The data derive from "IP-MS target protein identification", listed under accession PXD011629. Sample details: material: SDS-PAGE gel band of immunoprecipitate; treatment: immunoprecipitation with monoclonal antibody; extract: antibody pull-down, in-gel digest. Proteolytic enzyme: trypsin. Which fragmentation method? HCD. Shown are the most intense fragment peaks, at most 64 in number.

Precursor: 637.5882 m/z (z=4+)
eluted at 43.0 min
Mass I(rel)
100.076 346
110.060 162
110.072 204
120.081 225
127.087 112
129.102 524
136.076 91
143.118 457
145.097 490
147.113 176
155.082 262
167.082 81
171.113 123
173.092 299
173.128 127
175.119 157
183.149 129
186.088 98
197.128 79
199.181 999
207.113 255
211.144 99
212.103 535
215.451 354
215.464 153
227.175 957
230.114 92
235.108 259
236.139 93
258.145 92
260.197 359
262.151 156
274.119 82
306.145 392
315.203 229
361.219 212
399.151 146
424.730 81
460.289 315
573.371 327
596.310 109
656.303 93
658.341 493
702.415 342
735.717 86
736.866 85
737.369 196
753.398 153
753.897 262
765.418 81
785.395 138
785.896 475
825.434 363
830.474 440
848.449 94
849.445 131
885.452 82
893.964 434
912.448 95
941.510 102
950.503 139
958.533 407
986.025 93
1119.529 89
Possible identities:
1. ATGISFAIHGNFSGTKQQEIVVSR - 0.99
PTMs: none
Formula: C112H179N33O35
Calculated mass: 2546.3241 Da
Mass error: -0.2 ppm
Matched intensity: 42%
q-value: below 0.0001
Source protein: Splicing factor 3B subunit 3 (SF3B3, Q15393)
Location: 11-34
Organism: Homo sapiens
Neutral mass: 2546.324 Da
Order not shown by the fragments: A1-T2, S5-F6, G10-K16
Fragment annotation: immonium H = 110.07 | immonium F = 120.08 | a2+ = 145.10 | b2-H2O+ = 155.08 | b2+ = 173.09 | y1+ = 175.12 | b3-H2O+ = 212.10 | b3+ = 230.11 | internal-GIS = 258.15 | y2+ = 262.15 | internal-SFA = 306.15 | y3+ = 361.22 | y4+ = 460.29 | y5+ = 573.37 | y16+++ = 596.31 | y6+ = 702.42 | y20+++ = 735.72 | y15++ = 825.43 | y7+ = 830.47 | y16-NH3++ = 885.45 | y16++ = 893.96 | y8-NH3+ = 941.51 | y17++ = 950.50 | y8+ = 958.53 | y18++ = 986.03